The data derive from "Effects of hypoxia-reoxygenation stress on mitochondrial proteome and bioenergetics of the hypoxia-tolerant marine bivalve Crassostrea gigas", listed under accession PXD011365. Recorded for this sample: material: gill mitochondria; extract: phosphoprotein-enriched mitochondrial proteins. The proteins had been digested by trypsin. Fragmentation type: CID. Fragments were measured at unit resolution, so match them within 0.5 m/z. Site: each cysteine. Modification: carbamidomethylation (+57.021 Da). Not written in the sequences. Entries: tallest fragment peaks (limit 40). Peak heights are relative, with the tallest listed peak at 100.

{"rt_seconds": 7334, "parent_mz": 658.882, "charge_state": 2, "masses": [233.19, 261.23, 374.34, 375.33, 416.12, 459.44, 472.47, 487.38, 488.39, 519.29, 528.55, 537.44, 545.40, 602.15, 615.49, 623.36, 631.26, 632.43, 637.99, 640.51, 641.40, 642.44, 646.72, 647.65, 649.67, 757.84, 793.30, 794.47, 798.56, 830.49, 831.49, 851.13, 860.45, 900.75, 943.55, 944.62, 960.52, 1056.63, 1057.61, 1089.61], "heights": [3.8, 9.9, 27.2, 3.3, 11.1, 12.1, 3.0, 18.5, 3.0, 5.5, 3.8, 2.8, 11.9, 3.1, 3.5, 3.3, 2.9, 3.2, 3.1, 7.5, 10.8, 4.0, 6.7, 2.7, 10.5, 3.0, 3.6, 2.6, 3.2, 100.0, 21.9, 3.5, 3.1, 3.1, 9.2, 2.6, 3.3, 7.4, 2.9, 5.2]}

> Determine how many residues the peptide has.
Number of residues: 11.

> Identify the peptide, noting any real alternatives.
LFLLPTLSEQR 99%

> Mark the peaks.
519.29 y(4), 632.43 y(5), 830.49 y(7), 416.12 y(7)²⁺, 943.55 y(8), 472.47 y(8)²⁺, 1056.63 y(9), 261.23 b(2), 374.34 b(3), 487.38 b(4), 798.56 b(7), 233.19 a(2), 459.44 a(4), 649.67 precursor-H2O²⁺, 375.33 b(3)+i, 488.39 b(4)+i, 831.49 y(7)+i, 944.62 y(8)+i, 1057.61 y(9)+i

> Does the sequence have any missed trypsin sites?
No missed sites.

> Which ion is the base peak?
The peak at m/z 830.49 comes from y(7), that is, the last 7 residues (PTLSEQR), charge 1+.